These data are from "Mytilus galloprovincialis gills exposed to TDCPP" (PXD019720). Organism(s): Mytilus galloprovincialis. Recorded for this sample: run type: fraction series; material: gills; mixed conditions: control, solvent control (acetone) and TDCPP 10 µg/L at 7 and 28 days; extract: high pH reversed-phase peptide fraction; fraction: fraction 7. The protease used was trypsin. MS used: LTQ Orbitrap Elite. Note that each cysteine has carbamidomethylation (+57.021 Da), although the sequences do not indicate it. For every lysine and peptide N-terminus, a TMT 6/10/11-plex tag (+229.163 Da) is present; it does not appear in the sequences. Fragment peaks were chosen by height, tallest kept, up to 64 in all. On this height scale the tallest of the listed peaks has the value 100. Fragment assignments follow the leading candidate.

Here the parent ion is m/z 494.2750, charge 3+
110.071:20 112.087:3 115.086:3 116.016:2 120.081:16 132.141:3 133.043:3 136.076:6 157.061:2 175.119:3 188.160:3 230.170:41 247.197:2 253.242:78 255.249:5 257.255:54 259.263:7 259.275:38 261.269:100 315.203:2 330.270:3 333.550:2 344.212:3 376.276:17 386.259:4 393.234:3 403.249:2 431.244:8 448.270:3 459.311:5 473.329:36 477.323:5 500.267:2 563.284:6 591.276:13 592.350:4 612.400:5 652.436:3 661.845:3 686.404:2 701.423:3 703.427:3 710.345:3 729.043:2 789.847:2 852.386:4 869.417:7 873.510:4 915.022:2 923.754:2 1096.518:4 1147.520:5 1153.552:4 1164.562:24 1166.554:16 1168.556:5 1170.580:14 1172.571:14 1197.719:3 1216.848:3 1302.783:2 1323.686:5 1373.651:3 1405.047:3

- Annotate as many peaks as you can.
  376.276 = y1 +K | 473.329 = y2 +P | 344.212 = b1 +N | 431.244 = b2 +S | 591.276 = b3 +C | 852.386 = b5 +FN | 612.400 = y3-NH3 | 873.510 = y5-NH3 | 403.249 = a2 | 563.284 = a3 | 112.087 = R-NH3 immonium | 120.081 = F immonium | 133.043 = C(cam) immonium | 230.170 = cleaved tag

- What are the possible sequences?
  NSCFNRPK - 0.99

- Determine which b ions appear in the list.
  b1, b2, b3 and b5.

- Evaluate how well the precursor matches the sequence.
  From the calculated m/z, 494.2747, an error of +0.6 ppm follows.

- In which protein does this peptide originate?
  C2H2-type domain-containing protein (MGAL_10B001317, A0A8B6G865), residues 1405 to 1412.

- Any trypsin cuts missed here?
  The peptide contains none.